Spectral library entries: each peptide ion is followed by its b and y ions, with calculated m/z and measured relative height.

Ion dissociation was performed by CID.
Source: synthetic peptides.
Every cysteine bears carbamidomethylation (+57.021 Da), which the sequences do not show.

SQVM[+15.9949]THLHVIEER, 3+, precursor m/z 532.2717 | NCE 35
175.119 1 y1
216.098 10 b2
217.106 1 y3²⁺
273.648 1 y4²⁺
304.162 7 y2
315.166 3 b3
323.182 1 y5²⁺
391.711 3 y6²⁺
407.200 1 b7²⁺
433.204 2 y3
448.253 3 y7²⁺
462.202 3 b4
475.729 8 b8²⁺
516.783 5 y8²⁺
525.263 2 b9²⁺
546.288 6 y4
563.249 1 b5
567.307 9 y9²⁺
581.805 2 b10²⁺
640.824 29 y10²⁺
645.357 6 y5
646.327 11 b11²⁺
690.359 100 y11²⁺
700.308 1 b6
710.848 2 b12²⁺
754.388 1 y12²⁺
782.416 2 y6
813.392 1 b7
895.500 1 y7
950.451 1 b8
1032.558 1 y8
1049.520 1 b9
1133.606 1 y9
1162.604 1 b10
1291.646 1 b11

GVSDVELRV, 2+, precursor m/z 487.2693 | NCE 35
157.097 6 b2
244.129 3 b3
274.187 9 y2
308.195 1 y5²⁺
359.156 5 b4
387.271 14 y3
409.224 18 y7²⁺
428.730 100 b8²⁺
458.225 22 b5
516.314 26 y4
587.267 5 b6
615.382 8 y5
700.351 9 b7
730.409 6 y6
817.441 30 y7
856.452 22 b8

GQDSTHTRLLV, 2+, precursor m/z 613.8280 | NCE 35
186.087 1 b2
231.170 1 y2
301.114 1 b3
301.205 1 y5²⁺
344.254 1 y3
369.735 1 y6²⁺
388.146 1 b4
420.259 1 y7²⁺
442.204 9 b8²⁺
463.775 4 y8²⁺
489.194 4 b5
498.746 34 b9²⁺
500.355 6 y4
521.288 9 y9²⁺
555.289 100 b10²⁺
585.317 1 y10²⁺
601.403 8 y5
626.253 3 b6
727.301 3 b7
738.462 8 y6
839.510 4 y7
883.402 3 b8
926.542 3 y8
996.486 3 b9
1041.569 4 y9
1109.570 1 b10

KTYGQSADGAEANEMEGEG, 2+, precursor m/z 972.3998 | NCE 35
391.146 7 y4
393.213 4 b3
450.235 5 b4
490.228 1 b10²⁺
522.186 13 y5
578.293 13 b5
590.267 3 b12²⁺
647.289 5 b13²⁺
651.229 8 y6
665.325 10 b6
711.810 9 b14²⁺
736.362 32 b7
765.272 18 y7
777.330 12 b15²⁺
836.309 23 y8
841.852 50 b16²⁺
851.389 54 b8
870.362 21 b17²⁺
908.411 28 b9
934.884 100 b18²⁺
979.448 17 b10
1036.389 5 y10
1093.410 25 y11
1108.491 64 b11
1179.528 52 b12
1208.437 20 y12
1279.474 11 y13
1293.571 29 b13
1366.506 15 y14
1422.613 45 b14
1494.565 2 y15
1551.586 10 y16
1553.654 39 b15
1682.696 6 b16
1714.650 5 y17
1739.718 1 b17
1815.697 1 y18

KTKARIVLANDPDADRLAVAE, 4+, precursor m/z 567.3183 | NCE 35
215.145 1 b4²⁺
219.098 12 y2
230.150 1 b2
233.494 1 b6³⁺
293.195 1 b5²⁺
304.211 1 b8³⁺
318.166 8 y3
329.698 1 y6²⁺
358.245 1 b3
365.905 1 b10³⁺
387.211 1 y7²⁺
389.203 1 y4
399.271 1 b7²⁺
404.247 1 b11³⁺
422.730 1 y8²⁺
429.282 1 b4
436.598 1 b12³⁺
455.813 1 b8²⁺
474.940 3 b13³⁺
480.243 1 y9²⁺
491.332 1 b9²⁺
498.619 2 b14³⁺
502.287 1 y5
528.770 2 y10²⁺
536.962 1 b15³⁺
548.353 1 b10²⁺
585.383 1 b5
586.283 1 y11²⁺
605.867 5 b11²⁺
613.330 1 y17³⁺
637.009 1 y18³⁺
643.305 1 y12²⁺
650.369 34 b18³⁺
654.393 1 b12²⁺
658.388 1 y6
678.823 1 y13²⁺
679.708 1 y19³⁺
707.071 100 b20³⁺
711.907 3 b13²⁺
735.365 1 y14²⁺
747.425 1 b14²⁺
773.415 1 y7
784.899 1 y15²⁺
797.536 1 b7
804.939 1 b15²⁺
841.441 1 y16²⁺
844.452 1 y8
882.989 1 b16²⁺
910.620 1 b8
939.531 1 b17²⁺
959.479 1 y9
975.050 1 b18²⁺
981.657 1 b9
1024.584 1 b19²⁺
1056.532 1 y10
1095.700 1 b10
1210.727 1 b11